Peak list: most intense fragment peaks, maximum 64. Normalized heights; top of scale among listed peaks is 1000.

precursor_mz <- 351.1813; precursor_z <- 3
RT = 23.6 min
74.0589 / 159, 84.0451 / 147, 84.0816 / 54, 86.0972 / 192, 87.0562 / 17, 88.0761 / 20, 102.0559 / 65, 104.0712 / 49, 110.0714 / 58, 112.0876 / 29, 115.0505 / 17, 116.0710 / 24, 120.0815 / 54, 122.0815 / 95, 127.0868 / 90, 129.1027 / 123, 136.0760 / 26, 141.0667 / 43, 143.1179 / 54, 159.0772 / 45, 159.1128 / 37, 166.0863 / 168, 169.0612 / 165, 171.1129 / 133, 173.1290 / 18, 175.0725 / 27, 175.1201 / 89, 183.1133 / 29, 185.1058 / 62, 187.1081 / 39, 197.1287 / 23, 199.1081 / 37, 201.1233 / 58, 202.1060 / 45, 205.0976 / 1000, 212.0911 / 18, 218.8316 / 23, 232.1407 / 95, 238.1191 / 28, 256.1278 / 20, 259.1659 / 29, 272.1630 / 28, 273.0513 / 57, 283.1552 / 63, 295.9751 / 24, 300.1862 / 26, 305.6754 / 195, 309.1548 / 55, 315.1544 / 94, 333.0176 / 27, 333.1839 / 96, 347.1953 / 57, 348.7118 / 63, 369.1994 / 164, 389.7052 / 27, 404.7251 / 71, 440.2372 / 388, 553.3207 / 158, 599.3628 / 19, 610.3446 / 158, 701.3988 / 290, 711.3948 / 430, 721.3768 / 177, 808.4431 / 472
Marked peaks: 74.0589 imm T, 84.0451 imm E-H2O, 86.0972 imm L/I, 87.0562 internal GG-CO, 102.0559 a1, 110.0714 imm H, 112.0876 imm R-NH3, 115.0505 internal GG, 143.1179 internal GL-CO, 159.0772 a2, 169.0612 b2-H2O, 171.1129 internal GL, 175.1201 y1, 185.1058 y3++, 199.1081 internal PT, 232.1407 y2, 238.1191 internal GPT-H2O, 256.1278 internal GPT, 272.1630 internal TGL, 305.6754 y6++, 347.1953 y7-H2O++, 369.1994 y3, 404.7251 y8++, 440.2372 y4, 553.3207 y5, 610.3446 y6, 711.3948 y7, 808.4431 y8
Peptide call: EGGPTGLAHGR [0.99]
Mods: none; Calculated monoisotopic mass: 1050.5207 Da; Error: +1.3 ppm; Intensity explained: 53%; Bonds covered: 8 of 10; Protein match: Zinc finger protein 503 (ZNF503, Q96F45); Residues: 273-283; Measured neutral mass: 1050.522 Da

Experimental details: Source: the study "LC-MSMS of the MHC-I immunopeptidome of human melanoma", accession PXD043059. Taxonomy: Homo sapiens. Conditions of this sample: extract: MHC class I immunoprecipitated peptides. No digest: the peptides were measured without adding a protease. Mass spectrometer used: orbitrap.